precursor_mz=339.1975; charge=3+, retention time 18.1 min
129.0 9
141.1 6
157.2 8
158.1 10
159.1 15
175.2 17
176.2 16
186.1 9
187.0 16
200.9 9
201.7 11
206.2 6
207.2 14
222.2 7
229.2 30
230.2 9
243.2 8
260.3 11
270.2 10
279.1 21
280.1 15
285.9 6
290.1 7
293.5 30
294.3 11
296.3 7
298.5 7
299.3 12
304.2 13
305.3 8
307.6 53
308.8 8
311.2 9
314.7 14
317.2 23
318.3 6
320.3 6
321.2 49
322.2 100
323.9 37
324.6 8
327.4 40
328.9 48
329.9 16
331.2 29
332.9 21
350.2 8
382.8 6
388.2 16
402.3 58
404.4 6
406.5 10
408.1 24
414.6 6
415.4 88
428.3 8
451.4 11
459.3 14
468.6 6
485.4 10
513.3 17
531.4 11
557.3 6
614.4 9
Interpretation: GEKLEAAIK(+57.02)
Estimated probability: 55%
Also possible: GEK(+57.02)LEAAIK - 10%; anything else - 35%
The doubt is over which residue is modified.
Precursor neutral mass: 1014.571 Da
Interpreted peaks, taking the likeliest candidate:
317.2 y2
388.2 y3
459.3 y4
415.4 y7^2
187.0 b2
158.1 b3^2
428.3 b4
557.3 b5
279.1 b5^2
314.7 b6^2
350.2 b7^2
186.1 y1-H2O
159.1 a2 or y2^2

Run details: Species: Staphylococcus aureus subsp. aureus str. Newman. Recorded for this sample: strain: Newman; material: cells; medium: chemically defined medium without methionine; treatment: methionine addition after methionine deprivation; dose: 10 mM methionine; time: 240 min after methionine addition; method: Orbitrap Elite, label-free. Proteolytic enzyme: trypsin. These are CID spectra. The fragment scans are low resolution (about ±0.5 m/z).